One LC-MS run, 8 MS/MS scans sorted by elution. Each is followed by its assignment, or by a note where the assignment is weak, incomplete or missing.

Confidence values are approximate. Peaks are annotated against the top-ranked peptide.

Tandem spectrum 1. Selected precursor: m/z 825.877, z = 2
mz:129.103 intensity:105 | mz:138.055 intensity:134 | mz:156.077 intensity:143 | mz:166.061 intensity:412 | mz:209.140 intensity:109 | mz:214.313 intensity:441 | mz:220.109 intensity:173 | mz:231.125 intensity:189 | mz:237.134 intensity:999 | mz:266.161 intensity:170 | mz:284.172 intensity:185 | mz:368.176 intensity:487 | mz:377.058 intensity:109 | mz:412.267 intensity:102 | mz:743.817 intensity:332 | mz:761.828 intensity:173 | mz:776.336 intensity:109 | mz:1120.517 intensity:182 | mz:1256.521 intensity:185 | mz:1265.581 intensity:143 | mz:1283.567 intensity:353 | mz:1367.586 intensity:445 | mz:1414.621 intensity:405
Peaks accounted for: {"284.172": "y2", "412.267": "y3", "1120.517": "y9", "1414.621": "y11", "776.336": "y12^2", "237.134": "b2", "368.176": "b3", "1367.586": "b11", "129.103": "y1-18", "266.161": "y2-18", "743.817": "b12-18^2", "209.140": "a2"}
Top hit: VHMYFHSGEEKHK, carrying a sodium ion in place of a proton (+21.982 Da) at an undetermined site (confidence 0.90)

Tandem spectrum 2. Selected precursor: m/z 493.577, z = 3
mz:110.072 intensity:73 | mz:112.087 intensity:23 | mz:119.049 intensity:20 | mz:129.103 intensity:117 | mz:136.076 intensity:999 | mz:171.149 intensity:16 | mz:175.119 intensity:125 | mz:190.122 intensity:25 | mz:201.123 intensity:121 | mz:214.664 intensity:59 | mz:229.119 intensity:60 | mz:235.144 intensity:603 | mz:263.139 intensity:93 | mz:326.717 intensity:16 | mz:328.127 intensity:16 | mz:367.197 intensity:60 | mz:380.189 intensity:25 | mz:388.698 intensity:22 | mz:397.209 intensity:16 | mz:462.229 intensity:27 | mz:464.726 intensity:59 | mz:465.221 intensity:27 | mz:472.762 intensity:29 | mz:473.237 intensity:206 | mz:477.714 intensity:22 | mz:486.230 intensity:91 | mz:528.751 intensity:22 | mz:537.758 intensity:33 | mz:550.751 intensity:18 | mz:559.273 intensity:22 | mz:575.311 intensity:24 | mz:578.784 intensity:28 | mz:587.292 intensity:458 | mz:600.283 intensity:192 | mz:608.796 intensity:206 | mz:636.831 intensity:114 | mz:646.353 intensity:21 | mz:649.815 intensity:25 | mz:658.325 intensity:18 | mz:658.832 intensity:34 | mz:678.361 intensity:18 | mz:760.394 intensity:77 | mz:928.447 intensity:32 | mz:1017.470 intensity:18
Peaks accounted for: {"175.119": "y1", "367.197": "y5^2", "473.237": "y7^2", "537.758": "y8^2", "587.292": "y9^2", "636.831": "y10^2", "559.273": "y4-18", "928.447": "y7-17", "464.726": "y7-17^2", "528.751": "y8-18^2", "578.784": "y9-17^2", "201.123": "internal VE-28", "229.119": "internal VE", "112.087": "imm. R-17", "136.076": "imm. Y"}
Top hit: (+43.01)-YVVEPDRKC(+57.02)NR (confidence 0.65) or another sequence or form (confidence 0.35)

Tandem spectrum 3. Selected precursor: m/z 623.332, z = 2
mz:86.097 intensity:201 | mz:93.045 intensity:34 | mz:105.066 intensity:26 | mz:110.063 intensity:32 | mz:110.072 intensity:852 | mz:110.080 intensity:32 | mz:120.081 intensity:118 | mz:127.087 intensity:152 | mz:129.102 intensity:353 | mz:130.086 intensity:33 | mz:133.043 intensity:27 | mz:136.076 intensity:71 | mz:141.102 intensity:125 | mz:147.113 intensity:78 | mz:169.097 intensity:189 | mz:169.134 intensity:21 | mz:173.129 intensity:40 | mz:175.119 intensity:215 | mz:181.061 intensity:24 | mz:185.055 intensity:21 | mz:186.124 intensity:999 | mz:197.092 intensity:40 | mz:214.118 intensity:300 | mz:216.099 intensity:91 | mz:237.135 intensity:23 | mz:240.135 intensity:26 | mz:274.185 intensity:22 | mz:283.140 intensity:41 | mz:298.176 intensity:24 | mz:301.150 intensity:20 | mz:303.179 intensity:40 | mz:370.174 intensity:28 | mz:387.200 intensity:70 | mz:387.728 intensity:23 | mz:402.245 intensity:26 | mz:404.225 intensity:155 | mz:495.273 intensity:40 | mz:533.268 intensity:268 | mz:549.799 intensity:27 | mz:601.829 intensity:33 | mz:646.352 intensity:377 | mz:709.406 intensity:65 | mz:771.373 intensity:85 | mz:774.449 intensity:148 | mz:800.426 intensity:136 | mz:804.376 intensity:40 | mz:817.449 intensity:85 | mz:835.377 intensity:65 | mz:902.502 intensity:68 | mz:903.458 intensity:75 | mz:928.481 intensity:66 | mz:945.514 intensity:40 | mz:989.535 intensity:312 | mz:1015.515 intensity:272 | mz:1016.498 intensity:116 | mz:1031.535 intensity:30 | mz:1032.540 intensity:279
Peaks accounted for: {"175.119": "y1", "303.179": "y2", "404.225": "y3", "533.268": "y4", "646.352": "y5", "817.449": "y6", "945.514": "y7", "1032.540": "y8", "214.118": "b2", "301.150": "b3", "387.200": "y3-17", "800.426": "y6-17", "928.481": "y7-17", "1015.515": "y8-17", "197.092": "b2-17", "283.140": "b3-18", "186.124": "a2", "216.099": "internal SQ", "86.097": "imm. L/I"}
Top hit: NVSQK(+43.01)LETQR (confidence 0.85) or another sequence or form (confidence 0.15)

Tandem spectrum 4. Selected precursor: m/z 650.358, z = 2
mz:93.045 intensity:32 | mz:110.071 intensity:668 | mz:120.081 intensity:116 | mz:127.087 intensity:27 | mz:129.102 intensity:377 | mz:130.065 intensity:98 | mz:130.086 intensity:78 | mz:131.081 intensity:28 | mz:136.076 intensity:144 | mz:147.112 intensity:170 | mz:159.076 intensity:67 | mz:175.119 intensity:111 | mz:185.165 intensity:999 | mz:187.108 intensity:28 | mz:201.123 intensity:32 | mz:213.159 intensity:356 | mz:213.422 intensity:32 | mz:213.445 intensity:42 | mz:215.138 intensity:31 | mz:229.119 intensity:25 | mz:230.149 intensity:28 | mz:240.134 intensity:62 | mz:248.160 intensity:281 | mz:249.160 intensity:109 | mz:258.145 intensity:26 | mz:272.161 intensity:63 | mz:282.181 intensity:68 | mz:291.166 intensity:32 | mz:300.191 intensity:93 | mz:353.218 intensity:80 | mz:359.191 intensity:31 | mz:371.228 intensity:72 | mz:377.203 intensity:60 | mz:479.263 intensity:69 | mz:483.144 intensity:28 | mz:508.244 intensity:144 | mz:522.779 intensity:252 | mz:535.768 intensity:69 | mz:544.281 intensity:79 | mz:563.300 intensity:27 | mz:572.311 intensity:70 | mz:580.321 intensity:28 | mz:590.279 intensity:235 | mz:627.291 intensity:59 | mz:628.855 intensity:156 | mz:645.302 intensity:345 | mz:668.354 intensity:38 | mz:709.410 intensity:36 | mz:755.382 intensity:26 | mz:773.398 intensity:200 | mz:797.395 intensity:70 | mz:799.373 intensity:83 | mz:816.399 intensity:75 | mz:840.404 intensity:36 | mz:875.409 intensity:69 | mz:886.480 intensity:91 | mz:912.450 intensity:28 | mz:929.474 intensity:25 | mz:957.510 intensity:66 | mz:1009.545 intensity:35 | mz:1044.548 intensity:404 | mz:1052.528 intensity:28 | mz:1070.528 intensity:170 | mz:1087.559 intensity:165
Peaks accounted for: {"147.112": "y1", "248.160": "y2", "377.203": "y3", "508.244": "y4", "645.302": "y5", "816.399": "y6", "929.474": "y7", "1087.559": "y9", "544.281": "y9^2", "213.159": "b2", "300.191": "b3", "371.228": "b4", "129.102": "y1-18", "130.086": "y1-17", "230.149": "y2-18", "359.191": "y3-18", "627.291": "y5-18", "799.373": "y6-17", "912.450": "y7-17", "1070.528": "y9-17", "535.768": "y9-17^2", "282.181": "b3-18", "353.218": "b4-18", "185.165": "a2", "131.081": "internal SA-28", "159.076": "internal SA", "187.108": "internal VS", "240.134": "internal VSA-18", "258.145": "internal VSA", "272.161": "internal SAI", "110.071": "imm. H"}
Top hit: LVSAIK(+43.01)HMETK (confidence 0.85) or another sequence or form (confidence 0.15)

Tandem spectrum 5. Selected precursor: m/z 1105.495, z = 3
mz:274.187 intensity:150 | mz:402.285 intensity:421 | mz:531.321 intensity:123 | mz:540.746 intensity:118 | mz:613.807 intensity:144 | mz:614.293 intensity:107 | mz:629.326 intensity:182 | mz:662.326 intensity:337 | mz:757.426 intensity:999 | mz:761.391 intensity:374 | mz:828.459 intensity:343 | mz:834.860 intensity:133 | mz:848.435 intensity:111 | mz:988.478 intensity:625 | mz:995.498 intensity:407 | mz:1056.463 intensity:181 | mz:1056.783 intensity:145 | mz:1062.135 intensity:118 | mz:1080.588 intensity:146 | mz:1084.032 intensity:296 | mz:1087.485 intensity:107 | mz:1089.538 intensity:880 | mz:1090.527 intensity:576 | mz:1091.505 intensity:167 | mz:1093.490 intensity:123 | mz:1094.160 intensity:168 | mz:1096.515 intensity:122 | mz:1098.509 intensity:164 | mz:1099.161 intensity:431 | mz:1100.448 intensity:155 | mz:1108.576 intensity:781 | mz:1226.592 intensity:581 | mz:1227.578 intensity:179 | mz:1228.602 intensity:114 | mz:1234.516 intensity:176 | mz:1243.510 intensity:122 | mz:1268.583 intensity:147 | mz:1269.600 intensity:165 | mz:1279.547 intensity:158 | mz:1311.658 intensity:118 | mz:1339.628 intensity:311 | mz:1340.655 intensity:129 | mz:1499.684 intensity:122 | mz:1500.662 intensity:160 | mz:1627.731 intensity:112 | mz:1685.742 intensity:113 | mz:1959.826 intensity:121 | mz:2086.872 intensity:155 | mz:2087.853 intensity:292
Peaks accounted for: {"402.285": "y3", "531.321": "y4", "757.426": "y6", "828.459": "y7", "988.478": "y8", "1089.538": "y9", "1226.592": "y10", "613.807": "y10^2", "662.326": "b5", "761.391": "b6", "848.435": "b7", "995.498": "b8", "1108.576": "b9", "1339.628": "b11", "1499.684": "b12", "1627.731": "b13", "1959.826": "b16", "2087.853": "b17", "1243.510": "b20^2", "834.860": "y14-18^2", "1234.516": "b20-18^2", "1080.588": "a9", "1311.658": "a11", "1099.161": "prec-18^3"}
Top hit: VYRNEVSFIC(+57.02)AC(+57.02)QC(+57.02)N(+0.98)GQHTC(+57.02)APEEVRK as its M+1 isotope (confidence 0.65) or VYRNEVSFIC(+57.02)AC(+57.02)QC(+57.02)NGQHTC(+57.02)APEEVRK as its M+2 isotope (confidence 0.15) or VYRNEVSFIC(+57.02)AC(+57.02)QC(+57.02)NGQ(+0.98)HTC(+57.02)APEEVRK as its M+1 isotope (confidence 0.05) or another sequence or form (confidence 0.15)

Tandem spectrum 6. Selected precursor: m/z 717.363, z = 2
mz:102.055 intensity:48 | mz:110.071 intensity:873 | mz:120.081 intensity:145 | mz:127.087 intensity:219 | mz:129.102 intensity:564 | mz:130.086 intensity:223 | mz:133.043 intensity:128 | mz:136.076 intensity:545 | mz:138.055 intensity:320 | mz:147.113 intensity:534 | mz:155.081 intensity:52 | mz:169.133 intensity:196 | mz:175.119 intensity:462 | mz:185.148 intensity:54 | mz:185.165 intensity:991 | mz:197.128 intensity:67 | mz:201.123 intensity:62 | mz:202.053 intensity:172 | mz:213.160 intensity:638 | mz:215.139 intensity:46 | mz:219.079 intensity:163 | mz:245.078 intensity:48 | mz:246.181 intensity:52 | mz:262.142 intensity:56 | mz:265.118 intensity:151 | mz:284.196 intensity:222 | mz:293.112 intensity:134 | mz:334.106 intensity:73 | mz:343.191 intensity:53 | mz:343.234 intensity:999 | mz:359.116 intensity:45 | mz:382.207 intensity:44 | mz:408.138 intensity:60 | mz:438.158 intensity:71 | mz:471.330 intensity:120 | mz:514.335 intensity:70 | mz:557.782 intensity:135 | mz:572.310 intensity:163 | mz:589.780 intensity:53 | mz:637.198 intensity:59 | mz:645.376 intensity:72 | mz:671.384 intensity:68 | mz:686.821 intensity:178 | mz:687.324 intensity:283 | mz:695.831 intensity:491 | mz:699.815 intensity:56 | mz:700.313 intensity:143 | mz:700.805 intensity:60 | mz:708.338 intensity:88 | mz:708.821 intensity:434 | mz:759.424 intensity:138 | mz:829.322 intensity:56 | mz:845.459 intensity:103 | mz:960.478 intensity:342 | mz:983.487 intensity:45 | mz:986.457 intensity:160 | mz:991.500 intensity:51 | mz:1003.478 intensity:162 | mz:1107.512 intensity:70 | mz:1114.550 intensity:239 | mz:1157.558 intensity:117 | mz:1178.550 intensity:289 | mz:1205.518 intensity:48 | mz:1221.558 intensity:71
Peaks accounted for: {"147.113": "y1", "246.181": "y2", "343.234": "y3", "514.335": "y4", "645.376": "y5", "759.424": "y6", "1003.478": "y8", "1221.558": "y10", "213.160": "b2", "284.196": "b3", "129.102": "y1-18", "130.086": "y1-17", "986.457": "y8-17", "1157.558": "y10-64", "185.165": "a2", "334.106": "internal AM(+15.99)D", "102.055": "imm. E"}
Top hit: VLAM(+15.99)DENMK(+43.01)PVK (confidence 0.90)

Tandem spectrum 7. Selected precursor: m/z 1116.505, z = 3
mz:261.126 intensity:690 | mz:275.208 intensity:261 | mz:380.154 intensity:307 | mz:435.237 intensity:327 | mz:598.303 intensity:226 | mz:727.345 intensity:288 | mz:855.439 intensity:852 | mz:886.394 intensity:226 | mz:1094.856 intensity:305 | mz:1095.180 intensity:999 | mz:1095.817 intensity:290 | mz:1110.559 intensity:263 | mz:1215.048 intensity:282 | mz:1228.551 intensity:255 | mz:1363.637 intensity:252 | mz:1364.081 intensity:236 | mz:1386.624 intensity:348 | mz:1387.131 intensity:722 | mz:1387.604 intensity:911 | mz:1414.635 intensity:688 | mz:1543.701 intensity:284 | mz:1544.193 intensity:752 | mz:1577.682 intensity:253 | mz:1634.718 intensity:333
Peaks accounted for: {"275.208": "y2", "435.237": "y3", "598.303": "y4", "727.345": "y5", "855.439": "y6", "1228.551": "y9", "1414.635": "y10", "1577.682": "y11", "1634.718": "y12", "886.394": "y13^2", "1215.048": "y18^2", "1386.624": "y22^2", "1543.701": "y25^2", "261.126": "b2", "1387.131": "y22^2 13C", "1544.193": "y25^2 13C"}
Top hit: LM(+15.99)SQVSNAARPWSMHGYWEEDKEYC(+57.02)KK as its M+1 isotope (confidence 0.40) or LM(+15.99)SQVSN(+0.98)AARPWSMHGYWEEDKEYC(+57.02)KK (confidence 0.40) or LM(+15.99)SQ(+0.98)VSNAARPWSMHGYWEEDKEYC(+57.02)KK (confidence 0.20)

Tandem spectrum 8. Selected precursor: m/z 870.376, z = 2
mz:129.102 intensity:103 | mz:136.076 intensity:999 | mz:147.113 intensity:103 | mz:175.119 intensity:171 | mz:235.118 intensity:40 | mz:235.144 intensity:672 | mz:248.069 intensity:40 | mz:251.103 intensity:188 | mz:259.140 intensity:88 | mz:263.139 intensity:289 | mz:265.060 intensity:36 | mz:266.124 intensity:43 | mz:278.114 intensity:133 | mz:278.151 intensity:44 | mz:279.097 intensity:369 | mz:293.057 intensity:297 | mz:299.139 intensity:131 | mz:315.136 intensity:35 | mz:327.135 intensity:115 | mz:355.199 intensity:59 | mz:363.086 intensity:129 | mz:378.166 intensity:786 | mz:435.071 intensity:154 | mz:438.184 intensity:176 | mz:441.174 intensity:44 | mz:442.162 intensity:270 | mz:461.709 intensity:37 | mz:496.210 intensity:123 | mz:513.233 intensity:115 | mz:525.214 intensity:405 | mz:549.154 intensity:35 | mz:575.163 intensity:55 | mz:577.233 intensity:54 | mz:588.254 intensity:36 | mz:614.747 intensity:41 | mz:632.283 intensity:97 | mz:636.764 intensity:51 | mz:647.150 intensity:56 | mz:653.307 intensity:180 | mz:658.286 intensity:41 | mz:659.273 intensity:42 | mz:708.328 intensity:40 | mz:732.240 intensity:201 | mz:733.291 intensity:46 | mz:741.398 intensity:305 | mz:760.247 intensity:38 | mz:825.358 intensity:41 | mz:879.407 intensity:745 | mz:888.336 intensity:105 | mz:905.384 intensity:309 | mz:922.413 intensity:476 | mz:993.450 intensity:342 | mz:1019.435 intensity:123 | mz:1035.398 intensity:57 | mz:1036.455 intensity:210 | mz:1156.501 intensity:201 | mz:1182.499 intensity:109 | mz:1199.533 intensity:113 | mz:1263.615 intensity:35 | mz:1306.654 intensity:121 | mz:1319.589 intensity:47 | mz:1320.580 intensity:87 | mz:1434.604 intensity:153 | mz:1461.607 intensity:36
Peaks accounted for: {"147.113": "y1", "278.151": "y2", "438.184": "y3", "525.214": "y4", "825.358": "y6", "922.413": "y7", "461.709": "y7^2", "1036.455": "y8", "263.139": "b2", "378.166": "b3", "129.102": "y1-18", "905.384": "y7-17", "1019.435": "y8-17", "1182.499": "y9-17", "235.144": "a2", "248.069": "internal SC(+57.02)", "251.103": "internal YD-28", "259.140": "internal K(+43.01)S", "278.114": "internal YN", "279.097": "internal YD", "299.139": "internal YY-28", "327.135": "internal YY", "441.174": "internal YYN", "442.162": "internal YDY", "136.076": "imm. Y"}
Top hit: VYDYYNPEK(+43.01)SC(+57.02)MK (confidence 0.85) or another sequence or form (confidence 0.15)

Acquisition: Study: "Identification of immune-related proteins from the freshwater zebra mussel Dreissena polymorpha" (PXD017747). The biological source of the sample is Dreissena polymorpha. The enzyme used for digestion was trypsin. Acquisition instrument: Q Exactive HF.